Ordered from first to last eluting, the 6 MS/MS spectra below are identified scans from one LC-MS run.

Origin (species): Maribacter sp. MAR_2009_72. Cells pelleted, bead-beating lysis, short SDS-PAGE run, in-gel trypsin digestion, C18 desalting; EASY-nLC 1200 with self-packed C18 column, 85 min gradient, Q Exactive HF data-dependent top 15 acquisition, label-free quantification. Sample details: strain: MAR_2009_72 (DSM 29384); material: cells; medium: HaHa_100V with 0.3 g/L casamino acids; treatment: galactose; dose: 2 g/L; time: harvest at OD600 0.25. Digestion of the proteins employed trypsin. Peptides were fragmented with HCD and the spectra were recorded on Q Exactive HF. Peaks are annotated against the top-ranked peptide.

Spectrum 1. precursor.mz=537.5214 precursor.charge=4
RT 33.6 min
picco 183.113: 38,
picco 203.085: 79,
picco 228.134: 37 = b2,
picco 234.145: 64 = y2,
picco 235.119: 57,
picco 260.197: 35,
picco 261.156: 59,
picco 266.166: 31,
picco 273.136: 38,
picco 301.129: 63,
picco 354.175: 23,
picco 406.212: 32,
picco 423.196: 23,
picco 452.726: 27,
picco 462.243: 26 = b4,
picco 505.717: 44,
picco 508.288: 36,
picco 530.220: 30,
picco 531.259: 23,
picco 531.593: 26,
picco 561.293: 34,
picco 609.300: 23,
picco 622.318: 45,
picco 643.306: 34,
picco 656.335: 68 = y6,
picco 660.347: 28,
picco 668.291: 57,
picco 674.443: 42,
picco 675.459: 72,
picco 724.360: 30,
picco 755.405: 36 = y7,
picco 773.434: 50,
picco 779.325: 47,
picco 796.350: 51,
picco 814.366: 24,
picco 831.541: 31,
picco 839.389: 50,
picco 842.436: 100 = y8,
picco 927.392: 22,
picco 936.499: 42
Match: INPHVMAGGNSNISVGHIDSK
Certainty: good
Chemical formula: C90H147N29O30S
Error: -1.1 ppm
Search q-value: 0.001

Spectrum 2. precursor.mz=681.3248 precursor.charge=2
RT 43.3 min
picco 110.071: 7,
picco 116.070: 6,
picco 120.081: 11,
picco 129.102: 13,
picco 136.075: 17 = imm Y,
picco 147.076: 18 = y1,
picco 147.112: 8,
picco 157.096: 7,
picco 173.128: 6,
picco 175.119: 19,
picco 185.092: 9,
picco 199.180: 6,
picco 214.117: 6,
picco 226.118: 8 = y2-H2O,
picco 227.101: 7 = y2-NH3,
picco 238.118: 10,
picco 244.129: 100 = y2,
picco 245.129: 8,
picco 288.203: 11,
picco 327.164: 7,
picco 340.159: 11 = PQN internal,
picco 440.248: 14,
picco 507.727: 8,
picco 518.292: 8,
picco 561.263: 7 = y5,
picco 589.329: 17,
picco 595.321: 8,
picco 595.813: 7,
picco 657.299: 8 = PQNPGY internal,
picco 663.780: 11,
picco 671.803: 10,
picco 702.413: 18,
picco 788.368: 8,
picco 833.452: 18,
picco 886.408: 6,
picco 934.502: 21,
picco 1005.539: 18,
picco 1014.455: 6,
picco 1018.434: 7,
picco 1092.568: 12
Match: ALGGYPQNPGYPQ
Certainty: good
Chemical formula: C62H88N16O19
Error: -4.5 ppm
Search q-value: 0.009

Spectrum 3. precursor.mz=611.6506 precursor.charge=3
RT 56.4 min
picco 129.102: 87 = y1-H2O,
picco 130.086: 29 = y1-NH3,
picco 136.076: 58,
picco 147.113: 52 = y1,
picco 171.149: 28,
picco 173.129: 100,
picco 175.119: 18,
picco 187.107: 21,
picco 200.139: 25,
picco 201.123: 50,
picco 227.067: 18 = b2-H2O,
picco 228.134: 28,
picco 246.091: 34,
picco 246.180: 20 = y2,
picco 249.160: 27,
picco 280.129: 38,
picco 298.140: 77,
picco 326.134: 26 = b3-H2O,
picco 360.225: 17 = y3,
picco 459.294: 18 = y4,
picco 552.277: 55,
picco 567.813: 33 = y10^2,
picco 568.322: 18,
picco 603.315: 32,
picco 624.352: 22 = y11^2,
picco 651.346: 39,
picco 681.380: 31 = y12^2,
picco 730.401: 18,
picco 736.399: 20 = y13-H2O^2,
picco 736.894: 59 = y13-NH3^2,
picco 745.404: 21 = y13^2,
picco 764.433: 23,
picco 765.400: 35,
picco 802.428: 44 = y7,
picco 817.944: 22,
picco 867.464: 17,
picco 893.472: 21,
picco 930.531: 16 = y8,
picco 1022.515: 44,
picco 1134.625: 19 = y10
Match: EDVQNLGFKDDIVNVK
Certainty: firm
Chemical formula: C80H129N21O28
Error: -0.9 ppm
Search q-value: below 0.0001

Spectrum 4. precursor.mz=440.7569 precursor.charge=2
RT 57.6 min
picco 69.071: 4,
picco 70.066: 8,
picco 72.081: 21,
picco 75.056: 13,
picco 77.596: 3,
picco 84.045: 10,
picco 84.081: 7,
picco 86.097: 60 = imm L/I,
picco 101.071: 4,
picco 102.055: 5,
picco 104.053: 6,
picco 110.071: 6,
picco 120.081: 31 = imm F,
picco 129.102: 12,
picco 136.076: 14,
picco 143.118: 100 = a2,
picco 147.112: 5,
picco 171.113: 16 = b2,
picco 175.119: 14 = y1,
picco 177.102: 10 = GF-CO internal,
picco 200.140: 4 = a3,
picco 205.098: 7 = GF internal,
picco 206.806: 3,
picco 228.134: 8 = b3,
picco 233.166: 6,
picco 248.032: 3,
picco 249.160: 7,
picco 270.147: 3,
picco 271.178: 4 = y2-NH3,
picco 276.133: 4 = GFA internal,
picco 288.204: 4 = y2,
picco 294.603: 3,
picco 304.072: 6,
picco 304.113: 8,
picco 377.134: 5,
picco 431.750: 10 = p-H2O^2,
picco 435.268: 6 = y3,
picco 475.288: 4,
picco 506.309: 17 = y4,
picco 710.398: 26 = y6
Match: GIGFAFIR
Certainty: firm
Chemical formula: C43H65N11O9
Error: +2.9 ppm
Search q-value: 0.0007

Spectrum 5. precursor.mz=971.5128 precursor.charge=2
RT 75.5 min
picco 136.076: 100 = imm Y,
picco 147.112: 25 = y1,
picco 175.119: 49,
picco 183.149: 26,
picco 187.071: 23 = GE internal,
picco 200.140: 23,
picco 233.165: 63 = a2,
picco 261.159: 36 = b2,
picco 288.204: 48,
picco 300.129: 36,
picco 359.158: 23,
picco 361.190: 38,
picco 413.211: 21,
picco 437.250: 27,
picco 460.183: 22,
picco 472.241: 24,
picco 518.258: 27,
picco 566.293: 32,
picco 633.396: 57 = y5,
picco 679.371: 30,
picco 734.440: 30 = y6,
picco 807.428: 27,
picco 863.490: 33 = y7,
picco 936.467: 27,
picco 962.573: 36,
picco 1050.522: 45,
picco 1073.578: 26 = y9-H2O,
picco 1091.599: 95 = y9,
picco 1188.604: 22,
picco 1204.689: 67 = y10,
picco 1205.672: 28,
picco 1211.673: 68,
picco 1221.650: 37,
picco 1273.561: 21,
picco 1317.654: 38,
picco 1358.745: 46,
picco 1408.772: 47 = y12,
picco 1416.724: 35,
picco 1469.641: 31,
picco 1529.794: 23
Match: FLSGEGFIEVETPYLIK
Certainty: firm
Chemical formula: C93H140N18O27
Error: -1.3 ppm
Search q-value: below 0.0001

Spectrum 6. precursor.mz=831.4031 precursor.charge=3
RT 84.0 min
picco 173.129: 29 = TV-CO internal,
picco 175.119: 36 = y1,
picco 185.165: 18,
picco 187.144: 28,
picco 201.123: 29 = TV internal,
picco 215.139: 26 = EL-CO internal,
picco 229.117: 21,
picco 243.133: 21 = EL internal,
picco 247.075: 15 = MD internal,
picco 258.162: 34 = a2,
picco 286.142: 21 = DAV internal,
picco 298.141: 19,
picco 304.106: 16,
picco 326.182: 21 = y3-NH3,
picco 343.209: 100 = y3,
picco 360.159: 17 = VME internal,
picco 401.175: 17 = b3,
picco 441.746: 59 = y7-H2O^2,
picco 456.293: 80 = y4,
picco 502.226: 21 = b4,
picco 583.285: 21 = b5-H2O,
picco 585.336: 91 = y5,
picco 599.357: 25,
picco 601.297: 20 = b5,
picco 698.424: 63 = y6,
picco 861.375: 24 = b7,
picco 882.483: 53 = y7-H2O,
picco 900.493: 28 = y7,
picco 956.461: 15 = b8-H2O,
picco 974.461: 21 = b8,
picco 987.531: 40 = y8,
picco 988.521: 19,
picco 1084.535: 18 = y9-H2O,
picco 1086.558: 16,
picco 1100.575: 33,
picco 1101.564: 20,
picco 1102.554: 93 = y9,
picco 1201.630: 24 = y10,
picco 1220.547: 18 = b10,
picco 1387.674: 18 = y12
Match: WVDTVMELMDAVDSW(ox)IELPAR
Certainty: firm
Chemical formula: C111H170N26O35S2
Error: +4.5 ppm